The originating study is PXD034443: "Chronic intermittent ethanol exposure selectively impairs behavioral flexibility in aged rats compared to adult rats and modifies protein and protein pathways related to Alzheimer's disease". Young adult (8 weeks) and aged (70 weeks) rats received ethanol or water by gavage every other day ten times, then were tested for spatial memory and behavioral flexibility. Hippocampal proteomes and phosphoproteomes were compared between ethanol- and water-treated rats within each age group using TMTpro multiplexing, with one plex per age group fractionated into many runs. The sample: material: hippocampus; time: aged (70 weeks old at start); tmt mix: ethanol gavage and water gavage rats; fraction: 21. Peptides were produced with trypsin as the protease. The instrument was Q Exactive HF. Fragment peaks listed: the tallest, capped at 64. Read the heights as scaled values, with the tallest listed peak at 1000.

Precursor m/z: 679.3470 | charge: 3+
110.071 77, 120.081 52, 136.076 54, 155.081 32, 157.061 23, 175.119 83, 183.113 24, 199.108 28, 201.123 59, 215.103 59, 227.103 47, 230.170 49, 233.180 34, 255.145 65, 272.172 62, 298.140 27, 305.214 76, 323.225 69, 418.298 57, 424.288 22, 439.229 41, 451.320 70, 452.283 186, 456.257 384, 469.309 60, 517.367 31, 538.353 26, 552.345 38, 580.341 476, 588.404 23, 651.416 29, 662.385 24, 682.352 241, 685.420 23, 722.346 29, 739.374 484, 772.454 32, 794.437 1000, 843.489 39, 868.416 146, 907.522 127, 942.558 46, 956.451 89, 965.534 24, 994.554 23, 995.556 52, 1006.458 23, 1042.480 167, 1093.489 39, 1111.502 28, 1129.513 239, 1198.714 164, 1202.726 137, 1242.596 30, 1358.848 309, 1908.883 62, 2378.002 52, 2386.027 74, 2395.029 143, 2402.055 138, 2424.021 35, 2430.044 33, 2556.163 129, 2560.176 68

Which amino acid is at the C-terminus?
That is arginine (R).

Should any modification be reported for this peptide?
Yes. On the peptide: a TMTpro tag on the N-terminus.

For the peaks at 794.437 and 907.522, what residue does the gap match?
Taking the difference yields 113.085, in agreement with leucine or isoleucine (L/I), residue mass 113.084.

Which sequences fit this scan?
[TMTpro]-FQVDISSSEGPEPSPR
Confidence: confident

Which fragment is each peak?
y1+: 175.119
y2+: 272.172
y4+: 456.257
y6+: 682.352
y7+: 739.374
y8+: 868.416
y10+: 1042.480
y11+: 1129.513
y12+: 1242.596
b1+: 452.283
b2+: 580.341
b4+: 794.437
b5+: 907.522
b6+: 994.554
y2-NH3+: 255.145
y4-NH3+: 439.229
y7-NH3+: 722.346
y11-H2O+: 1111.502
b3-NH3+: 662.385
a1+: 424.288
a2+: 552.345
a3+: 651.416
int(GP): 155.081
int(IS-H2O): 183.113
int(PE-CO): 199.108
int(IS): 201.123
int(VD): 215.103
int(PE): 227.103
imm. F: 120.081
tag ion: 305.214

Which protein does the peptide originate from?
Serine/threonine-protein kinase BRSK1 (Brsk1, B2DD29), residues 663 to 678.

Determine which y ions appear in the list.
y1, y2, y4, y6, y7, y8, y10, y11 and y12.

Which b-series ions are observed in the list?
b1, b2, b4, b5 and b6.

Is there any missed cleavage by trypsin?
It has none.